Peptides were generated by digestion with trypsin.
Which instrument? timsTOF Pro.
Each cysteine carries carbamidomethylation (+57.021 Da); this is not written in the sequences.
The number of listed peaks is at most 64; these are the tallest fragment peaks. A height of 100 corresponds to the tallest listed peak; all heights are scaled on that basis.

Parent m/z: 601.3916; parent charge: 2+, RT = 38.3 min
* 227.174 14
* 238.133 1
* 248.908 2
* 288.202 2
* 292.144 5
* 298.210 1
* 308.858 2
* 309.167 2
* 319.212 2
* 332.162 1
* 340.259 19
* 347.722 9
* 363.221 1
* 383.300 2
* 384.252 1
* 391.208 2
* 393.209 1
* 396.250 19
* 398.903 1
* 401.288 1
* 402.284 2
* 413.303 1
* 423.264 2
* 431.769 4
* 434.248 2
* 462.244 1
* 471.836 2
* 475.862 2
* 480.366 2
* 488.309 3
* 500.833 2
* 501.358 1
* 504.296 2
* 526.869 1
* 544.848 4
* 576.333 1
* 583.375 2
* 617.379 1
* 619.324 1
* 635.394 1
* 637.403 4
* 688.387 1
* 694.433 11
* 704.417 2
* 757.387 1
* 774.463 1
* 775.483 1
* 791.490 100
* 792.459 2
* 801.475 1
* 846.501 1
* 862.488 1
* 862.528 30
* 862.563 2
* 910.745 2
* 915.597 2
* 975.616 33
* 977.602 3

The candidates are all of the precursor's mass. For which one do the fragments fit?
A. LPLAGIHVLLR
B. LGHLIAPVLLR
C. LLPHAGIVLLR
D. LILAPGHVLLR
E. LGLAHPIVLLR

D, peptide LILAPGHVLLR.

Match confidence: confident, 99%
Identified fragments:
mz,ion
791.490,y7
975.616,y9
862.528,y8
396.250,y7(2+)
340.259,b3
227.174,b2
694.433,y6
347.722,y6(2+)
431.769,y8(2+)
637.403,y5
544.848,y10(2+)
488.309,y9(2+)
391.208,internal PGHV
288.202,y2
319.212,y5(2+)
504.296,internal PGHVL
401.288,y3
617.379,internal PGHVLL
774.463,y7-NH3